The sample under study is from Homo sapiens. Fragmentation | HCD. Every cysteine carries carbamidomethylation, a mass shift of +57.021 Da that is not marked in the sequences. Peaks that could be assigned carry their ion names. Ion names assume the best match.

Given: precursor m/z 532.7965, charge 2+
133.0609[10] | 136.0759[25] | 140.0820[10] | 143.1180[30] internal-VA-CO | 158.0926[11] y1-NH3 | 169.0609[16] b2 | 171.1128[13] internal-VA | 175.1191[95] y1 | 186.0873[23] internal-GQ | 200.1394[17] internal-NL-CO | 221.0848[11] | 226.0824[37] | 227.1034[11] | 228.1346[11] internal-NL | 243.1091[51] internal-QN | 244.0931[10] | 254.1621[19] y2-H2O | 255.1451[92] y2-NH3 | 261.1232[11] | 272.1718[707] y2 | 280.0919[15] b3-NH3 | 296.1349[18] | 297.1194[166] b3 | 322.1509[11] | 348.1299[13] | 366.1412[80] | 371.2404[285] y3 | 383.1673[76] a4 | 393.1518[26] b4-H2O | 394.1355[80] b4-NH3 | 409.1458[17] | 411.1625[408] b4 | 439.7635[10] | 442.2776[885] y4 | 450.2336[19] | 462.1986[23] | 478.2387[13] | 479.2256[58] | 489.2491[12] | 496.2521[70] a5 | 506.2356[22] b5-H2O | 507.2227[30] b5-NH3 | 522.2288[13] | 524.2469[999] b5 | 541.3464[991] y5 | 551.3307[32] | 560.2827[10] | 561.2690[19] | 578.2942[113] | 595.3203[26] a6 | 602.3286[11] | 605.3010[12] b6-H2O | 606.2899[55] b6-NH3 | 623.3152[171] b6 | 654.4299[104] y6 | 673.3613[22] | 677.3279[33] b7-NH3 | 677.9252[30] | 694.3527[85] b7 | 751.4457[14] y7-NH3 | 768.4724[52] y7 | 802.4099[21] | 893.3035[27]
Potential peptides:
1. (-17.03)-QGQNLVAVPR (0.99)
Monoisotopic mass: 1063.5774 Da | Error: +0.9 ppm | Intensity explained: 89% | Source protein: Interleukin-36 gamma (IL36G, Q9NZH8) | Protein positions: 38-47 | Observed mass: 1063.578 Da